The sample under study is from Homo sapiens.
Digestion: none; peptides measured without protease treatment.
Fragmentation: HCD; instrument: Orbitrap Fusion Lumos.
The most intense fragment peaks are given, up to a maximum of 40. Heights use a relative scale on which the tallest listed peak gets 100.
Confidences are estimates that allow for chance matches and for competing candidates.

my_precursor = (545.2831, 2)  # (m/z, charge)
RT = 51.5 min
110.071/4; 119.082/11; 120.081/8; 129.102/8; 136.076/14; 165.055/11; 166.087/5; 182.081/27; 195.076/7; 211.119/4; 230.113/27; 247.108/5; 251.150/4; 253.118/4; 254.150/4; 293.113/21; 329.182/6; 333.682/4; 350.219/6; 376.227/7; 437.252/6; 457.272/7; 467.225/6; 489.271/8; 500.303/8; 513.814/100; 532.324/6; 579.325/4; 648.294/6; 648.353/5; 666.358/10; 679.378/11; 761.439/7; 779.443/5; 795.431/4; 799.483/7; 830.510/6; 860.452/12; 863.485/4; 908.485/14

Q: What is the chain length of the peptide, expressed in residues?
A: Peptide length = 9 residues.

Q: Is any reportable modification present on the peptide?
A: Negative.

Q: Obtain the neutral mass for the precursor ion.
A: It comes to 1088.552 Da, via (m/z − 1.00728) × 2.

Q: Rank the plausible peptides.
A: TQVIHSIEY (0.99)

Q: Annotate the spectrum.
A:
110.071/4 immonium H; 119.082/11 ?; 120.081/8 ?; 129.102/8 ?; 136.076/14 immonium Y; 165.055/11 ?; 166.087/5 ?; 182.081/27 y1; 195.076/7 ?; 211.119/4 ?; 230.113/27 b2; 247.108/5 ?; 251.150/4 ?; 253.118/4 ?; 254.150/4 ?; 293.113/21 y2-H2O; 329.182/6 b3; 333.682/4 b6^2; 350.219/6 VIH internal; 376.227/7 ?; 437.252/6 VIHS internal; 457.272/7 ?; 467.225/6 HSIE internal; 489.271/8 ?; 500.303/8 ?; 513.814/100 ?; 532.324/6 ?; 579.325/4 b5; 648.294/6 y5; 648.353/5 b6-H2O; 666.358/10 b6; 679.378/11 ?; 761.439/7 ?; 779.443/5 b7; 795.431/4 ?; 799.483/7 ?; 830.510/6 ?; 860.452/12 y7; 863.485/4 ?; 908.485/14 b8

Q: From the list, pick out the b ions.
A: b2, b3, b5, b6, b7 and b8.

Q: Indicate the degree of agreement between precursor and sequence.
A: The computed m/z is 545.2824; the error is therefore +1.3 ppm.

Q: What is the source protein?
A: V-type proton ATPase 116 kDa subunit a 2 (ATP6V0A2, Q9Y487), residues 734 to 742.